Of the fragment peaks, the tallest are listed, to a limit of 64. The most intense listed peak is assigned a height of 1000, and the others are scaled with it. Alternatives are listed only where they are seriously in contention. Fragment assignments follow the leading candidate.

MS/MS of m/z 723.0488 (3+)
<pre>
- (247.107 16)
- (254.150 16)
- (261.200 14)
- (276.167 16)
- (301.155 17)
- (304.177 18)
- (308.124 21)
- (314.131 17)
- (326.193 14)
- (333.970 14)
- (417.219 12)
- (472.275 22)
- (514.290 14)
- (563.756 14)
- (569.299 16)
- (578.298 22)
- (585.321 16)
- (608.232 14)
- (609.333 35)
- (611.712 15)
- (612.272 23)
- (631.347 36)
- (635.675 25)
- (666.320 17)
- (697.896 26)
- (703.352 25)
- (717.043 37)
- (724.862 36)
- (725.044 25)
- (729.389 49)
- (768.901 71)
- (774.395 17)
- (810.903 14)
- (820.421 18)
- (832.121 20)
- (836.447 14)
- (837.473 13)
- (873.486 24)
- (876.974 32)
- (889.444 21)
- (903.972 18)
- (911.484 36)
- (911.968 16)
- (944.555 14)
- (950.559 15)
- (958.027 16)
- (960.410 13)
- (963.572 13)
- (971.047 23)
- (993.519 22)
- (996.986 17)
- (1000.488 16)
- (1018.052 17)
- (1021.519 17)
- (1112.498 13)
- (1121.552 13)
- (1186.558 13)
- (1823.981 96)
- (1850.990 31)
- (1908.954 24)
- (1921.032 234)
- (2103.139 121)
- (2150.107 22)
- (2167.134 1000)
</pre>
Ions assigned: 472.275 = y4; 609.333 = y5 +H; 836.447 = y7 +LN; 768.901 = y13^2; 911.484 = y15^2 +AK[hydroxyisobutyryl]; 1921.032 = y16 +V; 247.107 = b2 +M[Oxidation]V; 417.219 = b4 +VA; 631.347 = b5 +K[hydroxyisobutyryl]; 889.444 = b7 +EE; 717.043 = precursor-H2O^3; 2167.134 = precursor
First choice: M[Oxidation]VVAK[hydroxyisobutyryl]EELDTLLNHPDIK, tentative

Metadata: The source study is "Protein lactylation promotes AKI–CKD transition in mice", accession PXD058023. The sample is from Mus musculus. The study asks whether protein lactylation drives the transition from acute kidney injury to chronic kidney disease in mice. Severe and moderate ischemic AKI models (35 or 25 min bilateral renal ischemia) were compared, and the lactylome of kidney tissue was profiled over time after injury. The sample: material: kidney. The digestion used trypsin. MS used: timsTOF Pro. Note that fragments of known charge are reported as if singly charged.